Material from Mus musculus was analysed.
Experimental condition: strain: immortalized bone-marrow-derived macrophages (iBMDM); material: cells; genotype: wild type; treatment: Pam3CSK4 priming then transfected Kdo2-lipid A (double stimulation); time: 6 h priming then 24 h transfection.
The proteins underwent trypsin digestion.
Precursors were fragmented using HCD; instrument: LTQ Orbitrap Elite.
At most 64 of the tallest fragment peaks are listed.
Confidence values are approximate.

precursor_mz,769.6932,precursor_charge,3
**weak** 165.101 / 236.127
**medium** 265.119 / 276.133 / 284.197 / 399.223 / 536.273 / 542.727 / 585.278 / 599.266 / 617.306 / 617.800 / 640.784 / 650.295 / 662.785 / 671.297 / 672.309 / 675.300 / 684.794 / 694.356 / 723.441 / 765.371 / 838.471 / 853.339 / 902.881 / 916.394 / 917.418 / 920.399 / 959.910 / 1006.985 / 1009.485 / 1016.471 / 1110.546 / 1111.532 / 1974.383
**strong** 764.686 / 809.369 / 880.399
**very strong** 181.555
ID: FQSSH[+57.0215]HSTDITSLDQYVER
Confidence in the match: 15%
Other contenders: FQSSHH[+57.0215]STDITSLDQYVER (prob. 15%); FQSSHHSTD[+57.0215]ITSLDQYVER (prob. 5%)
Same sequence; the site is what is uncertain.
Annotated peaks under the best match: 694.356 = y5+ | 809.369 = y6+ | 1009.485 = y8+ | 1110.546 = y9+ | 1016.471 = y17++ | 276.133 = b2+ | 542.727 = b9++ | 599.266 = b10++ | 640.784 = b11-H2O++ | 684.794 = b12-NH3++